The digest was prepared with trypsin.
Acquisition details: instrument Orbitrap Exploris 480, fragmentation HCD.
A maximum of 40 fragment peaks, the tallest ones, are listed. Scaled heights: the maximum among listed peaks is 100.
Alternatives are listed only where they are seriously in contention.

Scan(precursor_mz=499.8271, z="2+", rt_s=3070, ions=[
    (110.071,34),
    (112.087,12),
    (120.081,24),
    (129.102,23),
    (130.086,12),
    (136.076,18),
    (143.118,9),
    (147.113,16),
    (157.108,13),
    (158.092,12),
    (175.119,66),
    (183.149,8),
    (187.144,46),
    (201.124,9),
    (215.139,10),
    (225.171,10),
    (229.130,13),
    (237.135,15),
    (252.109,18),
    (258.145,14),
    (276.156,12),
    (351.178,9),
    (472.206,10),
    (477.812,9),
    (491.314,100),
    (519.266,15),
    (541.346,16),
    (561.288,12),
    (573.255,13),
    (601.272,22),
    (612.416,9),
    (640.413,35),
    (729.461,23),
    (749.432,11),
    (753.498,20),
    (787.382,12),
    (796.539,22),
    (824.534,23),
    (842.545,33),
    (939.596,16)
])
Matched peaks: 175.119: y1+ +R, 729.461: y7+, 842.545: y8+ +L, 541.346: b5+, 640.413: b6+ +V, 753.498: b7+ +L, 824.534: b8+ +A, 157.108: y1-H2O+, 158.092: y1-NH3+, 229.130: y2-NH3+, 612.416: a6+, 796.539: a8+, 491.314: parent-NH3++, 187.144: int(TL-CO), 215.139: int(TL), 112.087: imm(R-NH3)
Best candidate: RLGTLVLAR
Assignment confidence: 99%
Competing matches: nothing close
Mods: none
Calculated monoisotopic mass: 997.6396 Da
Precursor mass error: -0.0 ppm
Intensity explained: 56%
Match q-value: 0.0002